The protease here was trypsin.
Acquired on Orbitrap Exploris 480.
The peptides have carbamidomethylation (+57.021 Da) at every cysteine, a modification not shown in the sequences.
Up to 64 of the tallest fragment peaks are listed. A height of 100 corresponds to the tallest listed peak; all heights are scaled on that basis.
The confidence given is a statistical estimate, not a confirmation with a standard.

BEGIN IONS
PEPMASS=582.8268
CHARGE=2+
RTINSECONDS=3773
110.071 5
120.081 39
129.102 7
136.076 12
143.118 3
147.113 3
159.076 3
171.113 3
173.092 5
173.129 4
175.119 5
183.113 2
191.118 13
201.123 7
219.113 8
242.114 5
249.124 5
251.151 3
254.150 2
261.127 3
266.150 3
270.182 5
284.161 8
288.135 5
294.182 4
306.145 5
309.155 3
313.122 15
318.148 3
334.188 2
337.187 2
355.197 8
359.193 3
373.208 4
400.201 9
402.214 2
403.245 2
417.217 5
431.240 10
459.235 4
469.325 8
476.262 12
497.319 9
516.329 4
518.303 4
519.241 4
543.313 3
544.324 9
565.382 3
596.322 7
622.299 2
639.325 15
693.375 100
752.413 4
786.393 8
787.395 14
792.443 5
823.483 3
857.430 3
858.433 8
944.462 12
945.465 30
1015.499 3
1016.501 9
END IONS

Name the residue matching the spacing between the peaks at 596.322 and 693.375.
Here the gap is 97.053, a match for proline (P) with its residue mass of 97.053.

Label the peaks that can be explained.
400.201	y3
596.322	y5
693.375	y6
792.443	y7
201.123	b2
373.208	b4
183.113	b2-H2O
284.161	b3-H2O
355.197	b4-H2O
173.129	a2
294.182	internal-VPP
334.188	internal-PVH
359.193	internal-STAV
431.240	internal-PPVH
544.324	internal-PPVHL
110.071	imm. H

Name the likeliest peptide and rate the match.
LSTAVPPVHLM (prob. 0.99)

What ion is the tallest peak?
Peak at m/z 693.375, assigned y6: the last 6 residues (PPVHLM), charge 1+.